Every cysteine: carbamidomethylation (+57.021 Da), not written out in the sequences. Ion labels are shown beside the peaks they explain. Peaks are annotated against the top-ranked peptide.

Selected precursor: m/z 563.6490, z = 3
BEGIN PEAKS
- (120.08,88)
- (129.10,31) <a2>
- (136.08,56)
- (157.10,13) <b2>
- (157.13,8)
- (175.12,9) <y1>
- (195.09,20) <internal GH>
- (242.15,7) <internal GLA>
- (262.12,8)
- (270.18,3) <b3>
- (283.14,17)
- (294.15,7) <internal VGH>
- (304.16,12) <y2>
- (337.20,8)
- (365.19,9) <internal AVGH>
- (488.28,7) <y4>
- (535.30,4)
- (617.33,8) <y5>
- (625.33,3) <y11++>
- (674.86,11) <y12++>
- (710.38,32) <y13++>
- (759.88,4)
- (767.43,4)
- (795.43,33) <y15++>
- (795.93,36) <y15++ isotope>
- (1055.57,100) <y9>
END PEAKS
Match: VGLAVGHPDLIEALER
Conf.: firm, 99%
Precursor error: -0.3 ppm
Explained intensity: 64%
From protein: Histidinol-phosphate aminotransferase (hisC, Q88P86)
Protein positions: 219-234
Observed mass: 1687.925 Da

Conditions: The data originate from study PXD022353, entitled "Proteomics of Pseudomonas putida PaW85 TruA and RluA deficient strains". The sample under study is from Pseudomonas putida KT2440. Sample conditions: strain: PaW85 (KT2440 isogenic); material: whole cells; genotype: rluA deletion; medium: M9 glucose + casamino acids; time: mid-log phase. Protein cleavage by trypsin. The instrument was LTQ Orbitrap XL.